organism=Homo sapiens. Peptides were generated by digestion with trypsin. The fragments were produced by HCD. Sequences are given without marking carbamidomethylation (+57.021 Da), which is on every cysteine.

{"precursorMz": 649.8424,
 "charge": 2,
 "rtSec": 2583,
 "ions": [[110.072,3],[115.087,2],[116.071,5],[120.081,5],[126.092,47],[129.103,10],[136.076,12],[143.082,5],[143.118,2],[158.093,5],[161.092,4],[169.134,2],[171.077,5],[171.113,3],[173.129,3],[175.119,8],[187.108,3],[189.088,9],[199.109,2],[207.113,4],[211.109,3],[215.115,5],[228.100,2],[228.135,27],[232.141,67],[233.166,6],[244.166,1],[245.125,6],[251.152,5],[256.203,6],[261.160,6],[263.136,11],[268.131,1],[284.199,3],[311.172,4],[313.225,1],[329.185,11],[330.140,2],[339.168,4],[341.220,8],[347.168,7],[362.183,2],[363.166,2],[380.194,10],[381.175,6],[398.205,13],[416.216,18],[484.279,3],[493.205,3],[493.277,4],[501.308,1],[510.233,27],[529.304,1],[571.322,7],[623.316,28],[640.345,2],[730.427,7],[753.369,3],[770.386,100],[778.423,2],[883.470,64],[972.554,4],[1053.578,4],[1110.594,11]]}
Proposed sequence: STGK(ac)IFIYDGR
Conf.: firm
Close rivals: n/a
Mods: acetylation on K4
Elemental formula: C59H91N15O18
Precursor mass error: +2.8 ppm
Explained intensity: 81%
Organism: Homo sapiens
Stretches of unproven order: S1-T2
Ion assignments: 175.119: y1 +R; 232.141: y2 +G; 347.168: y3 +D; 510.233: y4 +Y; 623.316: y5 +I; 770.386: y6 +F; 883.470: y7 +I; 1053.578: y8 +K(ac); 1110.594: y9 +G; 189.088: b2 +ST; 416.216: b4 +GK(ac); 529.304: b5 +I; 158.093: y1-NH3; 215.115: y2-NH3; 330.140: y3-NH3; 493.205: y4-NH3; 171.077: b2-H2O; 228.100: b3-H2O; 398.205: b4-H2O; 161.092: a2; 501.308: a5; 228.135: internal GK(ac); 233.166: internal IF-CO; 256.203: internal K(ac)I-CO; 261.160: internal IF; 284.199: internal K(ac)I; 311.172: internal TGK(ac)-H2O; 329.185: internal TGK(ac); 341.220: internal GK(ac)I; 120.081: imm F; 126.092: imm K(ac)-NH3; 136.076: imm Y; 143.118: imm K(ac)